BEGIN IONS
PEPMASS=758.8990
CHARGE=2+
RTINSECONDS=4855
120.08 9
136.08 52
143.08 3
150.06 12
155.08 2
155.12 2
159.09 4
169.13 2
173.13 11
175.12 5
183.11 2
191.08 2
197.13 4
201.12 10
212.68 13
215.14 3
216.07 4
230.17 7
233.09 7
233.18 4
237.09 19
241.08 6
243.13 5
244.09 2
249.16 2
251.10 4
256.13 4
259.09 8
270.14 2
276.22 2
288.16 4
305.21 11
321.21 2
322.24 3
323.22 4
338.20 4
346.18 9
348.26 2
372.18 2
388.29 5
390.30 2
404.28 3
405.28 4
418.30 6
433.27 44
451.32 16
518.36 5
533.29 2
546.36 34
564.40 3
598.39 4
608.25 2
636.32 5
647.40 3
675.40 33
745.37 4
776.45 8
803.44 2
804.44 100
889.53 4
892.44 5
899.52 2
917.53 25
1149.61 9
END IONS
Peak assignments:
150.06 y1
237.09 y2
433.27 b1
546.36 b2
675.40 b3
804.44 b4
917.53 b5
899.52 b5-H2O
1149.61 b7-H2O
405.28 a1
518.36 a2
647.40 a3
776.45 a4
889.53 a5
173.13 internal SI-CO
183.11 internal SI-H2O
201.12 internal SI
215.14 internal IE-CO
233.09 internal YS-H2O
241.08 internal EE-H2O
243.13 internal IE
251.10 internal YS
259.09 internal EE
270.14 internal SIS-H2O
288.16 internal SIS
372.18 internal IEE
136.08 immonium Y
305.21 whole tag
Peptide candidates: {"[TMTpro]-QIEELYSISM": "99%"}
Molecular formula: C61[13C]7H110N12[15N]2O22S; Theoretical neutral mass: 1515.7815 Da; Matched intensity: 73%; Bond coverage: 7 of 9; Observed mass: 1515.783 Da; Order taken from the database: Y6-I8

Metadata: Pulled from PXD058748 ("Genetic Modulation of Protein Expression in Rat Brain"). The sample analysed here came from Rattus norvegicus. Experimental condition: material: whole brain. Digestion enzyme: trypsin. Peptides were fragmented with HCD and the spectra were recorded on Orbitrap Fusion.